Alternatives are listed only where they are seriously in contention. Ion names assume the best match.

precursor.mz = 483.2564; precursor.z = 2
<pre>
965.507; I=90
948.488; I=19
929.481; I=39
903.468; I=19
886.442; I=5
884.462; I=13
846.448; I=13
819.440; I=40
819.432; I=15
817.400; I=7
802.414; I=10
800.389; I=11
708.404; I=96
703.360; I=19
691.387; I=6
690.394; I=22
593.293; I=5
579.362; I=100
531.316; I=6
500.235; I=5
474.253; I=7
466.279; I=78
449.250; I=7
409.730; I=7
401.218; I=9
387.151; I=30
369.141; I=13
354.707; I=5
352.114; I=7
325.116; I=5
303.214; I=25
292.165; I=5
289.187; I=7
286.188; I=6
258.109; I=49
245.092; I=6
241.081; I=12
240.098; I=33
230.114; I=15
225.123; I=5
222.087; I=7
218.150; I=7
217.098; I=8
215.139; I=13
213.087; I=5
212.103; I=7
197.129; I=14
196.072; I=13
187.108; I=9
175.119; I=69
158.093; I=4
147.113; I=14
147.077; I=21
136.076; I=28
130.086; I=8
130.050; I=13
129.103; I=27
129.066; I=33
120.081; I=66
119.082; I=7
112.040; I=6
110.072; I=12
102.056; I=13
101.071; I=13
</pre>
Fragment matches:
175.119	y1 +R
303.214	y2 +K
466.279	y3 +Y
579.362	y4 +L
708.404	y5 +E
354.707	y5^2
130.050	b1 +[Formyl]-T
258.109	b2 +Q
387.151	b3 +E
500.235	b4 +L
158.093	y1-NH3
286.188	y2-NH3
449.250	y3-NH3
690.394	y5-H2O
819.432	y6-NH3
409.730	y6-H2O^2
240.098	b2-H2O
241.081	b2-NH3
369.141	b3-H2O
102.056	a1
230.114	a2
474.253	prec-H2O^2
965.507	prec
292.165	int. YK
101.071	Imm-Q
136.076	Imm-Y
Peptide matches:
* [Formyl]-TQELYKR	low
* T[Formyl]QELYKR	low
The peaks do not settle the modification site.
Protein match: Kinesin-like protein (Tb10.61.1750, Q388B7); Organism: Trypanosoma brucei; Observed mass: 964.498 Da

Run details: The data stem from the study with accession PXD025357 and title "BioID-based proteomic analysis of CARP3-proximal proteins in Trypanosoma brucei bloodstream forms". organism=Trypanosoma brucei. Sample conditions: material: cells; time: bloodstream form. The sample was digested using trypsin. Data were collected on Q Exactive. Charge deconvolution was applied to those fragments whose charge was readable.